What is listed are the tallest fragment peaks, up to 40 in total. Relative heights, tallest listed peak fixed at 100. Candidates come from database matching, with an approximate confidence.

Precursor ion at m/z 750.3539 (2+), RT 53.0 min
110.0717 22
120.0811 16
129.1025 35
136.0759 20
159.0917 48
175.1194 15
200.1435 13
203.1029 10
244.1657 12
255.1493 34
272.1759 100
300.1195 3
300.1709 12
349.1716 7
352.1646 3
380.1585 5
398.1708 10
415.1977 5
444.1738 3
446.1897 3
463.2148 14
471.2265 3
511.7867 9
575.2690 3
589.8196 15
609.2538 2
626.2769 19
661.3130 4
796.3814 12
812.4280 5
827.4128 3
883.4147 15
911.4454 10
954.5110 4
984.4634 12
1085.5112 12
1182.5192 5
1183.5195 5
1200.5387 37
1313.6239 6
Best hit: WIDTTSGIYNSDK
Estimated confidence: near certain
Chemical formula: C66H98N16O24; Share of listed intensity explained: 66%; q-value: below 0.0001; From protein: LIM domain only 7 (Lmo7, A0AAQ4VMW3); Observed mass: 1498.693 Da; Order taken from the database: G7-I8, S11-K13
Fragment matches:
110.0717 22 ?
120.0811 16 ?
129.1025 35 y1-H2O
136.0759 20 immonium Y
159.0917 48 immonium W
175.1194 15 ?
200.1435 13 ?
203.1029 10 int TT
244.1657 12 ?
255.1493 34 ?
272.1759 100 a2
300.1195 3 ?
300.1709 12 b2
349.1716 7 y3
352.1646 3 ?
380.1585 5 ?
398.1708 10 ?
415.1977 5 b3
444.1738 3 ?
446.1897 3 y4-NH3
463.2148 14 y4
471.2265 3 ?
511.7867 9 ?
575.2690 3 ?
589.8196 15 ?
609.2538 2 y5-NH3
626.2769 19 y5
661.3130 4 ?
796.3814 12 y7
812.4280 5 ?
827.4128 3 ?
883.4147 15 y8
911.4454 10 ?
954.5110 4 ?
984.4634 12 y9
1085.5112 12 y10
1182.5192 5 y11-H2O
1183.5195 5 y11-NH3
1200.5387 37 y11
1313.6239 6 y12

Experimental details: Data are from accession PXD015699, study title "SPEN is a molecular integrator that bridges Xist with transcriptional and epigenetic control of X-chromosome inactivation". Source species: Mus musculus. Sample conditions: material: nuclear extract; extract: GFP-trap immunoprecipitate. Digest: trypsin. Instrument used: Q Exactive HF-X. Fragmentation used: HCD.